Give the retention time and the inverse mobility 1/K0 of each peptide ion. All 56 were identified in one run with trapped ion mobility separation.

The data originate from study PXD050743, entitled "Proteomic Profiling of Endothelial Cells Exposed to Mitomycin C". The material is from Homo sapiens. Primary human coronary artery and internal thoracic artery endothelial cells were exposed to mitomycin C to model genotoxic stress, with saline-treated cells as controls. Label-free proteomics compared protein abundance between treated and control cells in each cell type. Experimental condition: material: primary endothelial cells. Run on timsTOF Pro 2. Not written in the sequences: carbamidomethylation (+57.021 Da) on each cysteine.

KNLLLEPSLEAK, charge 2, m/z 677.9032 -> 1/K0 1.015, RT 29.8 min
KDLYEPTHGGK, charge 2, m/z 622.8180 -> 1/K0 0.941, RT 7.2 min
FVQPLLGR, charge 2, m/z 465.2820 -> 1/K0 0.815, RT 29.5 min
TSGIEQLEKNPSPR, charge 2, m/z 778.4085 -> 1/K0 1.079, RT 15.8 min
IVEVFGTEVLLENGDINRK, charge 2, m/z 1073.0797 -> 1/K0 1.298, RT 50.0 min
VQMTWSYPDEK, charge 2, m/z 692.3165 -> 1/K0 0.981, RT 29.5 min
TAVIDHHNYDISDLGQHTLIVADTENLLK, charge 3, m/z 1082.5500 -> 1/K0 1.153, RT 51.2 min
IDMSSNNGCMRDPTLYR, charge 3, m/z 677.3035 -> 1/K0 0.869, RT 23.1 min
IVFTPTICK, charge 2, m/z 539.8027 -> 1/K0 0.868, RT 31.1 min
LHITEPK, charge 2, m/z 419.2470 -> 1/K0 0.763, RT 10.1 min
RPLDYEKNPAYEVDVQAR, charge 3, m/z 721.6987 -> 1/K0 0.896, RT 22.2 min
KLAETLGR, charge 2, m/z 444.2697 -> 1/K0 0.828, RT 9.9 min
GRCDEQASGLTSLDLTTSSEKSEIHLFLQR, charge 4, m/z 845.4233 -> 1/K0 1.103, RT 48.0 min
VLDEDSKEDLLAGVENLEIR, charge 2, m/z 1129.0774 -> 1/K0 1.279, RT 51.7 min
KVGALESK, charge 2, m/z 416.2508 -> 1/K0 0.762, RT 2.7 min
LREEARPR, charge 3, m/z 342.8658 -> 1/K0 0.706, RT 5.6 min
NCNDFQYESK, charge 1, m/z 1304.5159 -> 1/K0 1.543, RT 11.2 min
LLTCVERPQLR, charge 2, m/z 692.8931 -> 1/K0 1.032, RT 22.5 min
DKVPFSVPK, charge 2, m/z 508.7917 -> 1/K0 0.840, RT 22.2 min
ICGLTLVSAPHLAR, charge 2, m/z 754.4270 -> 1/K0 1.105, RT 38.3 min
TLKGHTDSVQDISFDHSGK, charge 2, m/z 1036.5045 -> 1/K0 1.175, RT 14.7 min
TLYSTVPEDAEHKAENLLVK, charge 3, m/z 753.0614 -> 1/K0 1.020, RT 38.2 min
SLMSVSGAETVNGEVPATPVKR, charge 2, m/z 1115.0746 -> 1/K0 1.353, RT 30.6 min
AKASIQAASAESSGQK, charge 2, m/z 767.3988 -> 1/K0 1.023, RT 7.4 min
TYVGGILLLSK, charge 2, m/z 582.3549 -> 1/K0 0.920, RT 47.5 min
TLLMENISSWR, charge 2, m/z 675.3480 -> 1/K0 0.967, RT 46.4 min
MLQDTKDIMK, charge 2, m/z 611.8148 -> 1/K0 0.953, RT 16.7 min
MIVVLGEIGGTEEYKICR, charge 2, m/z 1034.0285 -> 1/K0 1.294, RT 46.3 min
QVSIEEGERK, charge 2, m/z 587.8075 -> 1/K0 0.905, RT 8.3 min
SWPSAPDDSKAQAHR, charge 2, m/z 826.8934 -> 1/K0 1.080, RT 11.0 min
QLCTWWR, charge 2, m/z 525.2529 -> 1/K0 0.845, RT 33.6 min
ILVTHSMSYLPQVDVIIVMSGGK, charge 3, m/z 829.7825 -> 1/K0 1.095, RT 60.0 min
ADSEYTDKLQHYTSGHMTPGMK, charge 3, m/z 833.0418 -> 1/K0 1.046, RT 22.4 min
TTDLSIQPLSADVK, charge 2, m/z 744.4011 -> 1/K0 1.026, RT 35.9 min
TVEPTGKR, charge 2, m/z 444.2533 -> 1/K0 0.805, RT 5.4 min
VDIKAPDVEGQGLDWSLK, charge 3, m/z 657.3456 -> 1/K0 0.878, RT 44.8 min
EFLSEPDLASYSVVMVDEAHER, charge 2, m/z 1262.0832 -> 1/K0 1.347, RT 53.2 min
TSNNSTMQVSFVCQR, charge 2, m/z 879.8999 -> 1/K0 1.083, RT 25.7 min
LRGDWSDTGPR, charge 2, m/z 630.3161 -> 1/K0 0.941, RT 12.6 min
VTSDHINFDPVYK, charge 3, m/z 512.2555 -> 1/K0 0.823, RT 26.9 min
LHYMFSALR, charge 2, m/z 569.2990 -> 1/K0 0.898, RT 31.1 min
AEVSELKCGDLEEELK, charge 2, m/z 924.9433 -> 1/K0 1.153, RT 28.4 min
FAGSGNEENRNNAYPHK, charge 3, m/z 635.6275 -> 1/K0 0.903, RT 7.4 min
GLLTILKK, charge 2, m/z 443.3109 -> 1/K0 0.804, RT 30.2 min
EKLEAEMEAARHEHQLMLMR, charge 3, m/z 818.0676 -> 1/K0 1.051, RT 28.6 min
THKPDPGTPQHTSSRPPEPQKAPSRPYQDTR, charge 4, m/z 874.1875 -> 1/K0 1.050, RT 8.0 min
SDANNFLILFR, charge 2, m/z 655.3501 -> 1/K0 0.946, RT 57.2 min
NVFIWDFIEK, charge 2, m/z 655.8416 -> 1/K0 0.937, RT 61.1 min
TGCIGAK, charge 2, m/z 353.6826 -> 1/K0 0.700, RT 5.8 min
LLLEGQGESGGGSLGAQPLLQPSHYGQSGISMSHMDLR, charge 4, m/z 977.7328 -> 1/K0 1.225, RT 49.6 min
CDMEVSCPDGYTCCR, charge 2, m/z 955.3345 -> 1/K0 1.116, RT 18.2 min
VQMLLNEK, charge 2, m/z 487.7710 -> 1/K0 0.824, RT 21.4 min
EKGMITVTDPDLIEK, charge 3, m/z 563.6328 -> 1/K0 0.839, RT 32.8 min
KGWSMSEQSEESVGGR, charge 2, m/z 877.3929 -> 1/K0 1.064, RT 15.4 min
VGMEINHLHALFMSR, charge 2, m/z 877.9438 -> 1/K0 1.157, RT 40.8 min
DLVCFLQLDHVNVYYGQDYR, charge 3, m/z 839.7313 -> 1/K0 1.055, RT 57.2 min